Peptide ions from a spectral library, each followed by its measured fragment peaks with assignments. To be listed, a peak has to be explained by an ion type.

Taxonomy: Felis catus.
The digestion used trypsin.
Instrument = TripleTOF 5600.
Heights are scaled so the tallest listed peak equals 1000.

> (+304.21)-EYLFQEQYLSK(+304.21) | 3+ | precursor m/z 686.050
m_z=136.0765 | rel=1000 | id=immonium Y
m_z=305.2106 | rel=304 | id=tag ion
m_z=434.2596 | rel=606 | id=b1
m_z=451.3252 | rel=649 | id=y1
m_z=538.3401 | rel=770 | id=y2
m_z=597.3120 | rel=892 | id=b2
m_z=710.4041 | rel=725 | id=b3
m_z=857.4628 | rel=423 | id=b4
m_z=985.5392 | rel=184 | id=b5
Estimated confidence: 0.90

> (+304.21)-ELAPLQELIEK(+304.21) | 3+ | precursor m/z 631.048
m_z=183.1497 | rel=85 | id=internal-PL-CO
m_z=211.1448 | rel=72 | id=internal-PL
m_z=258.1084 | rel=81 | id=internal-QE
m_z=305.2115 | rel=67 | id=tag ion
m_z=434.2540 | rel=320 | id=b1
m_z=451.3167 | rel=280 | id=y1
m_z=468.2463 | rel=54 | id=internal-PLQE
m_z=519.3438 | rel=60 | id=a2
m_z=547.3379 | rel=336 | id=b2
m_z=562.3458 | rel=93 | id=y2-H2O
m_z=580.3549 | rel=304 | id=y2
m_z=590.3727 | rel=48 | id=a3
m_z=600.3682 | rel=38 | id=b3-H2O
m_z=618.3732 | rel=1000 | id=b3
m_z=693.4340 | rel=147 | id=y3
m_z=715.4271 | rel=46 | id=b4
m_z=800.5118 | rel=35 | id=a5
m_z=828.5209 | rel=140 | id=b5
m_z=956.5812 | rel=41 | id=b6
m_z=1085.6064 | rel=152 | id=b7
Estimated confidence: 0.99

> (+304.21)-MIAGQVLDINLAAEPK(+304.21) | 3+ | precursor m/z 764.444
m_z=201.1251 | rel=115 | id=internal-LD-CO
m_z=229.1199 | rel=106 | id=internal-LD
m_z=257.1265 | rel=59 | id=internal-AGQ
m_z=305.2105 | rel=108 | id=tag ion
m_z=328.1885 | rel=96 | id=internal-VLD
m_z=343.1631 | rel=61 | id=internal-DIN
m_z=408.2569 | rel=58 | id=a1
m_z=436.2516 | rel=493 | id=b1
m_z=451.3167 | rel=208 | id=y1
m_z=456.2479 | rel=61 | id=internal-QVLD
m_z=548.3699 | rel=872 | id=y2
m_z=549.3439 | rel=580 | id=b2
m_z=620.3739 | rel=427 | id=b3
m_z=659.4003 | rel=94 | id=y3-H2O
m_z=677.3978 | rel=181 | id=b4
m_z=748.4481 | rel=234 | id=y4
m_z=805.4537 | rel=1000 | id=b5
m_z=819.4866 | rel=227 | id=y5
m_z=904.5239 | rel=666 | id=b6
m_z=1017.6145 | rel=156 | id=b7
m_z=1132.6273 | rel=799 | id=b8
m_z=1359.7454 | rel=52 | id=b10
m_z=1472.8472 | rel=133 | id=b11
Estimated confidence: 0.99

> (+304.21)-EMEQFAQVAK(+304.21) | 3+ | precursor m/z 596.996
m_z=305.2099 | rel=194 | id=tag ion
m_z=434.2552 | rel=1000 | id=b1
m_z=451.3131 | rel=726 | id=y1
m_z=522.3574 | rel=395 | id=y2
m_z=565.2981 | rel=211 | id=b2
m_z=621.4191 | rel=144 | id=y3
m_z=694.3369 | rel=321 | id=b3
m_z=822.3916 | rel=624 | id=b4
m_z=969.4764 | rel=102 | id=b5
Estimated confidence: 0.99

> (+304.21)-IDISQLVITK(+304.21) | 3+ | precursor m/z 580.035
m_z=418.2934 | rel=310 | id=b1
m_z=451.3177 | rel=948 | id=y1
m_z=533.3210 | rel=1000 | id=b2
m_z=552.3668 | rel=345 | id=y2
m_z=646.4031 | rel=327 | id=b3
m_z=665.4544 | rel=254 | id=y3
m_z=715.4189 | rel=246 | id=b4-H2O
m_z=843.4881 | rel=169 | id=b5-H2O
m_z=861.5112 | rel=427 | id=b5
m_z=974.5899 | rel=137 | id=b6
Estimated confidence: 0.99